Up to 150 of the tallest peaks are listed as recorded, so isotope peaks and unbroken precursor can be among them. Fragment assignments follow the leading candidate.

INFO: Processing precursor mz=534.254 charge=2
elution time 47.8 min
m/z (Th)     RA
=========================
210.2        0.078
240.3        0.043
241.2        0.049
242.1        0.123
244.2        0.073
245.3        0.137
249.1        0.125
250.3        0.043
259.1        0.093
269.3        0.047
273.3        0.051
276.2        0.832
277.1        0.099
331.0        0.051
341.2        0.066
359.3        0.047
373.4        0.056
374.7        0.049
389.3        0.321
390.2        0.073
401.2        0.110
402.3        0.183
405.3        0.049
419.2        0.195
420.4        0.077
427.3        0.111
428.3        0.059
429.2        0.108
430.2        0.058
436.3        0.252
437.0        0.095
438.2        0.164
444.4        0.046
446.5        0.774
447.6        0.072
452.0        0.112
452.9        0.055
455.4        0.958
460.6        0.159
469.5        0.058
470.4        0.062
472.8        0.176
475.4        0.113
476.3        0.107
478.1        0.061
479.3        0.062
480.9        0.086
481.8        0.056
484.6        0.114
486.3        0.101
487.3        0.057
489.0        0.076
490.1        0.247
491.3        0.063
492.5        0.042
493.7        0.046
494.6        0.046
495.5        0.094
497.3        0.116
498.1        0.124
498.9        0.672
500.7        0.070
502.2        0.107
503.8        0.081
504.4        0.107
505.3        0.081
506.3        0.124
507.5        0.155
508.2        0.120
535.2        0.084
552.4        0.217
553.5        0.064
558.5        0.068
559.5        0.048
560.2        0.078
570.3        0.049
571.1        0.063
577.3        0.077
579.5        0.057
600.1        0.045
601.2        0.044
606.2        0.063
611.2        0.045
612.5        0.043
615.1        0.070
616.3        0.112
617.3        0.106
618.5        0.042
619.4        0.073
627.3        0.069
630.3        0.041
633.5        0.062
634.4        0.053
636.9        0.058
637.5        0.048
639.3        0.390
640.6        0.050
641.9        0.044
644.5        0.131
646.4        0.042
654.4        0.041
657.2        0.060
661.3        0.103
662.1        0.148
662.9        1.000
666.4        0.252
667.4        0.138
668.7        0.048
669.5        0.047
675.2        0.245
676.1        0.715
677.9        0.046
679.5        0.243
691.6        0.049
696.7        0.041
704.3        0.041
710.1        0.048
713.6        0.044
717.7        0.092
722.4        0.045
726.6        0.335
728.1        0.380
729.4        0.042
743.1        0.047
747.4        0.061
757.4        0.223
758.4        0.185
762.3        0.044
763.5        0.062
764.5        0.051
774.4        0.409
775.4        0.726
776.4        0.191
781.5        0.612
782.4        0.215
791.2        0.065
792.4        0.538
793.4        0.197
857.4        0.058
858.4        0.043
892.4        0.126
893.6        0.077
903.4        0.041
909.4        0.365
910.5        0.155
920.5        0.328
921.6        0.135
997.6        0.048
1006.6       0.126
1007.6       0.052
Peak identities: 276.2 = y2 +KE, 389.3 = y3 +L, 552.4 = y4 +Y, 666.4 = y5 +N, 781.5 = y6 +D, 909.4 = y7 +Q, 455.4 = y7^2, 498.9 = y8^2 +S, 402.3 = b4, 792.4 = b7 +NYL, 920.5 = b8 +K, 661.3 = b6-H2O, 774.4 = b7-H2O, 775.4 = b7-NH3, 259.1 = a3 or y2-NH3, 390.2 = y3 13C, 553.5 = y4 13C, 667.4 = y5 13C, 776.4 = b7-NH3 13C, 782.4 = y6 13C, 793.4 = b7 13C, 910.5 = y7 13C, 921.6 = b8 13C
Suggested sequence: ASQDNYLKE
Confidence: confident
Modifications: none
Calculated monoisotopic mass: 1066.4931 Da
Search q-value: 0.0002
Protein's organism: Schizosaccharomyces pombe
Observed mass: 1066.493 Da
Residues whose order the peaks leave open: none

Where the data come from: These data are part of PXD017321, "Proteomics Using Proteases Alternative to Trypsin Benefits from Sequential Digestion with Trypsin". Sample source (organism): Schizosaccharomyces pombe OY26. Recorded for this sample: strain: oy26; material: whole cell lysate; extract: in-gel digest with GluC. The digest was prepared with Glu-C. Run on LTQ Orbitrap Elite, fragmented with CID. MS2 resolution: low (0.5 m/z tolerance).